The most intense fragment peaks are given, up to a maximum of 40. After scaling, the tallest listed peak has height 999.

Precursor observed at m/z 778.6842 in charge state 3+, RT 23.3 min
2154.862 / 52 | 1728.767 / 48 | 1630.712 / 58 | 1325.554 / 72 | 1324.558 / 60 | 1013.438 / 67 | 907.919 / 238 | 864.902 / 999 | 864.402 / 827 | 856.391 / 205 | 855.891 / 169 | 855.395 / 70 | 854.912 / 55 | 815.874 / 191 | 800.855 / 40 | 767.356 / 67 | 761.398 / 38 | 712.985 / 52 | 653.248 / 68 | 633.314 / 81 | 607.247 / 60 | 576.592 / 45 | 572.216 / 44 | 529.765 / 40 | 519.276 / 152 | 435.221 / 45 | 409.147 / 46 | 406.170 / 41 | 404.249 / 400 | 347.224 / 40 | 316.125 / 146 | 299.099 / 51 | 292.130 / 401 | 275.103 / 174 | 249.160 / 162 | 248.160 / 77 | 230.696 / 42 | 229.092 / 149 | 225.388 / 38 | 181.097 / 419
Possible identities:
- YQNNSPPNNDDQWKNN[+0.9840]GVTK - 98%
PTMs: deamidation on N16; Theoretical neutral mass: 2333.0309 Da; Cleavages seen: 11 of 19; From protein: Uroplakin-1b (UPK1B, O75841); Residues: 129-148; Precursor neutral mass: 2333.031 Da; Residues whose order the peaks leave open: Y1-Q2, N8-K14, T19-K20
Identified fragments: y2 +TK (248.16), y3 +V (347.22), y4 +G (404.25), y5 +N[+0.9840] (519.28), y6 +N (633.31), y13(2+) (767.36), y14(2+) +P (815.87), y15(2+) +P (864.40), y16(2+) +S (907.92), b2 +YQ (292.13), b3 +N (406.17), b5 +NS (607.25), y9-NH3(2+) (529.77), y15-H2O(2+) (855.40), y15-NH3(2+) (855.89), y18-NH3(2+) (1013.44), b2-NH3 (275.10), int NN (229.09), int NNS (316.13), int PPNNDD (653.25), y15-NH3(2+) iso1 (856.39), y15(2+) iso1 (864.90)

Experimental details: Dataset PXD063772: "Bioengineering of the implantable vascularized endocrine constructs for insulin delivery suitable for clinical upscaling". The sample analysed here came from Homo sapiens. The enzyme used for digestion was trypsin. The spectra were recorded on Q Exactive.